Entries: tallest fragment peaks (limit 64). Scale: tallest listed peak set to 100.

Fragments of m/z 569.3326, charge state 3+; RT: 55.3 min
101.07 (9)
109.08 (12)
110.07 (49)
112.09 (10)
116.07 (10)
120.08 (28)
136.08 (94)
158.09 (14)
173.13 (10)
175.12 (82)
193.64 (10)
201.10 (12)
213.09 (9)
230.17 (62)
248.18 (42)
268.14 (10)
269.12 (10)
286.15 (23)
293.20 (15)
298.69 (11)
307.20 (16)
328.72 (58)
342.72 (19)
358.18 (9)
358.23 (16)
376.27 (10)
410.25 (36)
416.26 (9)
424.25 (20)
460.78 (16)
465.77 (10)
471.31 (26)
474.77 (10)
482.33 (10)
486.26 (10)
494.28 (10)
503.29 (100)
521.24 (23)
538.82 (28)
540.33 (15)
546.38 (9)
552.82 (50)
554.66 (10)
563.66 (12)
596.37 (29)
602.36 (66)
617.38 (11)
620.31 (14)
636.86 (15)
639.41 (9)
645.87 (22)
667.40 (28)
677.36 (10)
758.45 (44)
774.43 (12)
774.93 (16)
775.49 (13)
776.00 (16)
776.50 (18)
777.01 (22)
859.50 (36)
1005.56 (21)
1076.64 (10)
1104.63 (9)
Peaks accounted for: 503.29 y4+, 136.08 Y immonium, 175.12 y1+, 602.36 y5+, 230.17 tag ion, 552.82 b8++, 758.45 y7+, 859.50 y8+, 596.37 b3-NH3+, 667.40 b4-NH3+, 286.15 y2-NH3+, 645.87 b10++, 1005.56 b7+, 424.25 b5++, 342.72 b4++, 307.20 b3++, 636.86 b10-H2O++, 158.09 y1-NH3+, 298.69 b3-NH3++, 1076.64 a8+, 465.77 b6-H2O++, 482.33 b2-NH3+, 494.28 b7-H2O++, 193.64 b1++, 474.77 b6++, 486.26 y4-NH3+, 112.09 R-NH3 immonium, 101.07 Q immonium, 1104.63 b8+, 416.26 y3+
Interpretation: (tmt)-RLNAYTGVVSLQR (prob. 99%)
Modified residues: a TMT 6/10/11-plex tag on the N-terminus
Molecular formula: C72[13C]4H129N22[15N]O21
Monoisotopic mass: 1704.9838 Da
Cleavages seen: 10 of 12
Protein match: Fibulin-2 (Fbln2, P37889)
Taxon: Mus musculus
Neutral mass: 1704.976 Da

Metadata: The analysed material came from Mus musculus. Recorded for this sample: material: CD4+ T cell blasts; extract: streptavidin affinity purification; mixed: p110δ-AviTag vs control pull-down, unstimulated vs TCR-stimulated. Protein digestion was performed with trypsin. MS/MS on Q Exactive Plus, fragmentation by HCD.